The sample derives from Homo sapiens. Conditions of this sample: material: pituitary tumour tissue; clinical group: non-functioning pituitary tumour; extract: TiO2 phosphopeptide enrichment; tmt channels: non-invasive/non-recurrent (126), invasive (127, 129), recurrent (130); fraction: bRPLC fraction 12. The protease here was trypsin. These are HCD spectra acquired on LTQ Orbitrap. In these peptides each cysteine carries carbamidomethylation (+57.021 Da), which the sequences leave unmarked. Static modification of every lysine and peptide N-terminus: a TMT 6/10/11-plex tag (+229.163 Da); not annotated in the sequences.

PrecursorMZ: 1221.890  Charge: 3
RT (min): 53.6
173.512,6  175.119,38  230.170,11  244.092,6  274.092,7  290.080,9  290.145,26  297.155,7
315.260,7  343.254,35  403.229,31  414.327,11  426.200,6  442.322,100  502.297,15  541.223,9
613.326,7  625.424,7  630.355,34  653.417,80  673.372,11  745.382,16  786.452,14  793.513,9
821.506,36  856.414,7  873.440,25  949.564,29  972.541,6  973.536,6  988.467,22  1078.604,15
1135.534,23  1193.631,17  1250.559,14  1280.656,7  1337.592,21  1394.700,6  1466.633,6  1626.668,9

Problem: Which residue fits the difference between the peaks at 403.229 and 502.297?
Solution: The step is 99.068; valine (V) has residue mass 99.068 and matches it.

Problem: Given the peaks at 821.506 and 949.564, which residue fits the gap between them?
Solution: Between the peaks lies a gap of 128.058, matching glutamine (Q), for which the residue mass is 128.059.

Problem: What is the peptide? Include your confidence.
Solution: LVPNPAQEDSNSDGVGDICESDFDQDQVIDR
Confidence in the match: 0.99

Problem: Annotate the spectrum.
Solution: 175.119 = y1 | 230.170 = whole tag | 244.092 = internal DQ | 290.080 = internal CE | 290.145 = y2 | 297.155 = internal PAQ | 315.260 = a1 | 343.254 = b1 | 403.229 = y3 | 414.327 = a2 | 426.200 = internal PAQE | 442.322 = b2 | 502.297 = y4 | 541.223 = internal PAQED | 613.326 = y5-NH3 | 625.424 = a4 | 630.355 = y5 | 653.417 = b4 | 745.382 = y6 | 793.513 = a6 | 821.506 = b6 | 856.414 = y7-NH3 | 873.440 = y7 | 949.564 = b7 | 988.467 = y8 | 1078.604 = b8 | 1135.534 = y9 | 1193.631 = b9 | 1250.559 = y10 | 1280.656 = b10 | 1337.592 = y11 | 1394.700 = b11 | 1466.633 = y12 | 1626.668 = y13